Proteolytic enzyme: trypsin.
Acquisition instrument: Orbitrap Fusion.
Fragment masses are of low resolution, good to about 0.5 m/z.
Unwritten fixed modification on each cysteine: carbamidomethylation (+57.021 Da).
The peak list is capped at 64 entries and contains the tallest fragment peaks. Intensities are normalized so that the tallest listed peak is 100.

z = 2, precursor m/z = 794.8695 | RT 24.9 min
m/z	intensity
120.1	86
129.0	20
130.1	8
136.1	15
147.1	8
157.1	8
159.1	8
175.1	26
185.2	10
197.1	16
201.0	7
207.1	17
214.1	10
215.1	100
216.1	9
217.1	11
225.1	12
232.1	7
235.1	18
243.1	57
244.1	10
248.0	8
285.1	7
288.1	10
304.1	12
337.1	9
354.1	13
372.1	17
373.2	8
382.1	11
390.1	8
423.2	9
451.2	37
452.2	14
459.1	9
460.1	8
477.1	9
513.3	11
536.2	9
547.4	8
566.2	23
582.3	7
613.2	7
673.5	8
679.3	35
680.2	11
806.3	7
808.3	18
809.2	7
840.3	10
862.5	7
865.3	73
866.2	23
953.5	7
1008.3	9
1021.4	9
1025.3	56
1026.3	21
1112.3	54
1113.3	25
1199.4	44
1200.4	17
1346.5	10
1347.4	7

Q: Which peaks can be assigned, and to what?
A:
175.1	y1 +R
288.1	y2 +I
451.2	y3 +Y
566.2	y4 +D
679.3	y5 +I
808.3	y6 +E
865.3	y7 +G
1025.3	y8 +C
513.3	y8^2+
1112.3	y9 +S
1199.4	y10 +S
1346.5	y11 +F
243.1	b2 +EI
390.1	b3 +F
477.1	b4 +S
157.1	y1-H2O
1008.3	y8-NH3
225.1	b2-H2O
372.1	b3-H2O
459.1	b4-H2O
215.1	a2
536.2	a5
120.1	immonium F
136.1	immonium Y
452.2	y3 13C
680.2	y5 13C
809.2	y6 13C
866.2	y7 13C
1026.3	y8 13C
1113.3	y9 13C
1200.4	y10 13C
1347.4	y11 13C

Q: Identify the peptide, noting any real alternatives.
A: EIFSSCGEIDYIR
P(correct): 99%

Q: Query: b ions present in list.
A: b2, b3 and b4.

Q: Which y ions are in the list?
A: y1, y2, y3, y4, y5, y6, y7, y8, y9, y10 and y11.

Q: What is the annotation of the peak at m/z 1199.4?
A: m/z 1199.4 is identified as y10, representing the last 10 residues (SSCGEIDYIR), charge 1+.